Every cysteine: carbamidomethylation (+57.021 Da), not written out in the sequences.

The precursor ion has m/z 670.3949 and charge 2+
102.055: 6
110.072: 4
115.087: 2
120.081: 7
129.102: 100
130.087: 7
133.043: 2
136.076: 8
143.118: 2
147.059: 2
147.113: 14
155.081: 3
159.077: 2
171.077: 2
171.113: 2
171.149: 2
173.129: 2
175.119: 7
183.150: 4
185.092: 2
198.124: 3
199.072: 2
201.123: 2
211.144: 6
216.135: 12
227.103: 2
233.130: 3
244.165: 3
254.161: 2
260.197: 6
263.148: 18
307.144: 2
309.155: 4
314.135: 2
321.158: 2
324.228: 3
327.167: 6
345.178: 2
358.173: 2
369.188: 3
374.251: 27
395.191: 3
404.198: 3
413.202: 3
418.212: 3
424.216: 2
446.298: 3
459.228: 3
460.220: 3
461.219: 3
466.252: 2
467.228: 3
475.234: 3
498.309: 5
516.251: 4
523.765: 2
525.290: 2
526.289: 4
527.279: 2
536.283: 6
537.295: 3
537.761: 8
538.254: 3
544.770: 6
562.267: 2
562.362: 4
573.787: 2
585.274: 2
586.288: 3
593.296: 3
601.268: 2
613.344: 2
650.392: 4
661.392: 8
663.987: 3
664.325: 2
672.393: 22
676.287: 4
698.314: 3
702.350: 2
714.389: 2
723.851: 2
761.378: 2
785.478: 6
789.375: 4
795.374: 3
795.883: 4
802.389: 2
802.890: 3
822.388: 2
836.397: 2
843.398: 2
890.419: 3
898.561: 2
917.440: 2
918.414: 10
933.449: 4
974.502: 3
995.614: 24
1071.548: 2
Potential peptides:
* ESKPIIPESVLK 0.99
Calculated mass: 1338.7759 Da
Error: -0.5 ppm
Explained intensity: 45%
Protein match: 60S ribosomal protein L7 (Esi_0103_0025, D8LCF0)
Protein positions: 8-19
Fragment matches: y(1)-H2O (129.102), y(9) (995.614), y(6) (672.393), y(1) (147.113), precursor-H2O++ (661.392), y(1)-NH3 (130.087), a(1) (102.055), y(2) (260.197), b(3)-H2O (327.167), y(7) (785.478), y(9)++ (498.309), y(10)++ (562.362), int(PESVL) (526.289), b(6)-H2O (650.392), int(PII) (324.228), y(4) (446.298), int(PESV) (413.202), b(3) (345.178), y(8) (898.561), int(PES) (314.135), b(2)-H2O (199.072), b(4)-H2O (424.216)

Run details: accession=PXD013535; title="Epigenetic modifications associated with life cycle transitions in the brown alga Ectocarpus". Sample species: Ectocarpus siliculosus. Conditions of this sample: strain: Ec32; material: histones from isolated nuclei; extract: acid-extracted histones, SDS-PAGE gel band, protease digest. Digestion: trypsin. The measurements used Q Exactive HF-X as the mass spectrometer and HCD for fragmentation.